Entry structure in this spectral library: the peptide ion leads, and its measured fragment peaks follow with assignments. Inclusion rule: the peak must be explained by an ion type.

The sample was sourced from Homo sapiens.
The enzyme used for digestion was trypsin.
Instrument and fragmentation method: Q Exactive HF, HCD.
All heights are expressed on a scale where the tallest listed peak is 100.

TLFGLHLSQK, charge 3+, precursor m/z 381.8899
	120.081; 59 imm. F
	129.102; 19 y1-H2O
	130.086; 9 y1-NH3
	147.113; 12 y1
	177.102; 3 int FG-CO
	187.144; 100 a2
	197.128; 7 b2-H2O
	205.097; 6 int FG
	215.139; 10 b2
	223.155; 4 int LH-CO
	233.165; 9 int LF-CO
	251.151; 10 int LH
	258.144; 3 y2-NH3
	261.158; 3 int LF
	275.171; 2 y2
	306.676; 12 y5++
	308.170; 7 int GLH
	318.180; 3 int LFG
	362.203; 15 b3
	391.729; 14 b7++
	421.255; 4 int GLHL
	455.238; 8 int FGLH
	465.264; 23 y8++
	475.285; 13 y4
	594.331; 2 y5-H2O
	612.345; 16 y5
	725.430; 4 y6
	782.450; 12 b7
	929.517; 2 y8
Assignment confidence: very strong, 99%

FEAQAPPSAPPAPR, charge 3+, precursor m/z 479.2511
	120.081; 100 imm. F
	175.119; 36 y1
	249.124; 22 a2
	255.144; 13 y2-NH3
	269.161; 64 y5++
	272.171; 13 y2
	277.118; 21 b2
	436.240; 15 y9-H2O++
	440.262; 91 y4
	445.247; 23 y9++
	476.212; 12 b4
	537.315; 73 y5
	695.384; 19 y7
	792.430; 18 y8
Assignment confidence: very strong, 99%